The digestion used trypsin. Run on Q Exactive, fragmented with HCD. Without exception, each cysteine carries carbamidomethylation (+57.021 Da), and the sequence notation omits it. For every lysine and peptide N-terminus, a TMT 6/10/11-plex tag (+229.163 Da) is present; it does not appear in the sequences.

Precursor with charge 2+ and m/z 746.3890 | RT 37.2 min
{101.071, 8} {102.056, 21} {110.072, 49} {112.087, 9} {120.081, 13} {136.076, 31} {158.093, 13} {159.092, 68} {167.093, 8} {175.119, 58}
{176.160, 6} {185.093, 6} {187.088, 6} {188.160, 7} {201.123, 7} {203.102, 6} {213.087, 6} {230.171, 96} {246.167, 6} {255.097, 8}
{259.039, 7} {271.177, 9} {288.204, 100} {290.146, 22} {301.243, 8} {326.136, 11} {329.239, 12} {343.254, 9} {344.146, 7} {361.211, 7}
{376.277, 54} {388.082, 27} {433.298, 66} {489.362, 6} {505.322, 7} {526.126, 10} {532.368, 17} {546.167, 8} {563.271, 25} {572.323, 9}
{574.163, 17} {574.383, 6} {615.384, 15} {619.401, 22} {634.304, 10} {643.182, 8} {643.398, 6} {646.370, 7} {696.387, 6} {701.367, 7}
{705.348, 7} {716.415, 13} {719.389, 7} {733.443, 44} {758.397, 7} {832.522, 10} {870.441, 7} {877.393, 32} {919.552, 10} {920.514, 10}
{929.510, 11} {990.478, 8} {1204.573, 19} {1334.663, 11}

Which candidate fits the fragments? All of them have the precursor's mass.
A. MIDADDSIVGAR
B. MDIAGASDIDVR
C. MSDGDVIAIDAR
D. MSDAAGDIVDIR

D
Matches (b and y ions) = 2 for A, 3 for B, 4 for C and 11 for D.

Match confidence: very strong, 99%
Interpreted peaks: 288.204 = y2, 230.171 = whole tag, 175.119 = y1, 877.393 = b7, 563.271 = b3, 1204.573 = b10, 615.384 = y5, 158.093 = y1-NH3, 929.510 = y9, 634.304 = b4, 271.177 = y2-NH3, 112.087 = immonium R-NH3, 990.478 = b8, 361.211 = b1, 705.348 = b5